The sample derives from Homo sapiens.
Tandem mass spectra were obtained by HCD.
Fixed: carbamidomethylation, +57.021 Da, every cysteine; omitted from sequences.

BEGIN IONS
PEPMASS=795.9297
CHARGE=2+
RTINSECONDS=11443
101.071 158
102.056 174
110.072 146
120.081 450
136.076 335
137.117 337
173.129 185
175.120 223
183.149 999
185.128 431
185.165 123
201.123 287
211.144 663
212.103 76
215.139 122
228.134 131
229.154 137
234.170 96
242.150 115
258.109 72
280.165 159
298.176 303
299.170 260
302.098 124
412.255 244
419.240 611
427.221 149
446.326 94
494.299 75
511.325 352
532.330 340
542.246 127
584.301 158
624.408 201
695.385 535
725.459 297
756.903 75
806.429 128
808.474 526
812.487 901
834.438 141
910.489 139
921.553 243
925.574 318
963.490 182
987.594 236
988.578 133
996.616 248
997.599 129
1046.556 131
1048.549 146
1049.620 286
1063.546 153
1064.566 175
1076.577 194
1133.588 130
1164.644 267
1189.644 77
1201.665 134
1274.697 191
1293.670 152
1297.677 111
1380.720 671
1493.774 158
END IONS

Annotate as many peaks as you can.
m/z 101.071: imm Q
m/z 102.056: imm E
m/z 120.081: imm F
m/z 136.076: imm Y
m/z 173.129: int(LS-28)
m/z 175.120: y1
m/z 183.149: a2
m/z 201.123: int(LS)
m/z 211.144: b2
m/z 242.150: int(QL)
m/z 280.165: b3-18
m/z 298.176: b3
m/z 419.240: y3
m/z 427.221: b4
m/z 532.330: y4
m/z 542.246: b5
m/z 695.385: y5
m/z 808.474: y6
m/z 921.553: y7
m/z 1049.620: y8
m/z 1164.644: y9
m/z 1293.670: y10
m/z 1380.720: y11
m/z 1493.774: y12

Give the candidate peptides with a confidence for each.
PLSEDQLLYLPFR - 99%

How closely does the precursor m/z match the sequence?
Since the calculated m/z is 795.9299, the error works out to -0.3 ppm.

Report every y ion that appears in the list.
y1, y3, y4, y5, y6, y7, y8, y9, y10, y11 and y12.

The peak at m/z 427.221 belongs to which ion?
That's b4 at m/z 427.221, in other words the first 4 residues (PLSE), charge 1+.